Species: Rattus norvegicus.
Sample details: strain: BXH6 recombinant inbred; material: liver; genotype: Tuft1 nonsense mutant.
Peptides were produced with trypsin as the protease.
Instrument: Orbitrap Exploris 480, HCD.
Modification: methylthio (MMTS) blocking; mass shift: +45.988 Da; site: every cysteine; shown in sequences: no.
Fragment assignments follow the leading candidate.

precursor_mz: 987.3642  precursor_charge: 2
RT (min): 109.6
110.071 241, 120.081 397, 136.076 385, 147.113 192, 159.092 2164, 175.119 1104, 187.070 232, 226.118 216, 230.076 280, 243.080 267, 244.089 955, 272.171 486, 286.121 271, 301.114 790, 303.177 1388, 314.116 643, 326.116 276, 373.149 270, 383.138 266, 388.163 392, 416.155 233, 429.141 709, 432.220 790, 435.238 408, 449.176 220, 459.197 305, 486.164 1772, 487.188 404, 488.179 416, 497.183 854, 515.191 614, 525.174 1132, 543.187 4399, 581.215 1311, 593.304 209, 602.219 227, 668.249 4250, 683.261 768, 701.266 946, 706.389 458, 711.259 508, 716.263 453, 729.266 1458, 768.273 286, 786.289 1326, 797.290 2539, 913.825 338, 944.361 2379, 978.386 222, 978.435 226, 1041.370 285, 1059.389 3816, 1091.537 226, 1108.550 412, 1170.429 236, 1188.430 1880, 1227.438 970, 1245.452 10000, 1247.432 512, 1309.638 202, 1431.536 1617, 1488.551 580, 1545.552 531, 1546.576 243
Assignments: 175.119 is y1 +R, 303.177 is y2 +Q, 432.220 is y3 +E, 581.215 is y4 +C, 668.249 is y5 +S, 797.290 is y6 +E, 944.361 is y7 +F, 1059.389 is y8 +D, 1188.430 is y9 +E, 1245.452 is y10 +G, 1431.536 is y11 +W, 716.263 is y11++, 1488.551 is y12 +G, 243.080 is b2 +(pyro)-QM, 314.116 is b3 +A, 429.141 is b4 +D, 486.164 is b5 +G, 543.187 is b6 +G, 729.266 is b7 +W, 786.289 is b8 +G, 1041.370 is y8-H2O, 1170.429 is y9-H2O, 1227.438 is y10-H2O, 525.174 is b6-H2O, 711.259 is b7-H2O, 768.273 is b8-H2O, 286.121 is a3, 515.191 is a6, 701.266 is a7, 187.070 is AD internal, 230.076 is DGG internal, 301.114 is ADGG internal, 373.149 is WGE internal, 416.155 is DGGW internal, 488.179 is WGED internal, 120.081 is imm F, 159.092 is imm W
Interpretation: (pyro)-QMADGGWGEDFESCEQR [near certain, 99%]
PTMs: cyclisation to pyroglutamate on the N-terminus
Molecular formula: C80H112N22O31S3
Monoisotopic mass: 1972.7026 Da
Precursor mass error: +5.7 ppm
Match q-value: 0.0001
Protein match: Lanosterol synthase (Lss, P48450)
Neutral mass: 1972.714 Da
Residues the ladder does not order: Q1-M2